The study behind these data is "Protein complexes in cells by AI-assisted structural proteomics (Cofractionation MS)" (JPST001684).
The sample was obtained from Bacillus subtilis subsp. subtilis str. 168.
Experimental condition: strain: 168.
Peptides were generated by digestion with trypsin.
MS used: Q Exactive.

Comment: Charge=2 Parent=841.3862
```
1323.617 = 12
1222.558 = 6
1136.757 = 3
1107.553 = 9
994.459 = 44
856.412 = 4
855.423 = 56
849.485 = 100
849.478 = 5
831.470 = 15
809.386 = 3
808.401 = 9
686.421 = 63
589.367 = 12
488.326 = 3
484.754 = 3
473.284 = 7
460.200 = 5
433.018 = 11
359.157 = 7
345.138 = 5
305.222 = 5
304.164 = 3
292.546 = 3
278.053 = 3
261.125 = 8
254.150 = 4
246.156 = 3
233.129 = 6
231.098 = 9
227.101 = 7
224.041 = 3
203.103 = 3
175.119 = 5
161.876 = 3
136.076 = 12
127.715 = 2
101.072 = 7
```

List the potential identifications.
TEQTDIGEGYDNLAR
Chance of being right: 99%

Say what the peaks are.
101.072 (imm(Q)), 136.076 (imm(Y)), 175.119 (y1), 203.103 (a2), 231.098 (b2), 246.156 (y2), 345.138 (internal QTD), 359.157 (b3), 460.200 (b4), 473.284 (y4), 808.401 (y7), 994.459 (y9), 1107.553 (y10), 1222.558 (y11), 1323.617 (y12)

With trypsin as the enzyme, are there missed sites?
No.

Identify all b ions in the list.
b2, b3 and b4.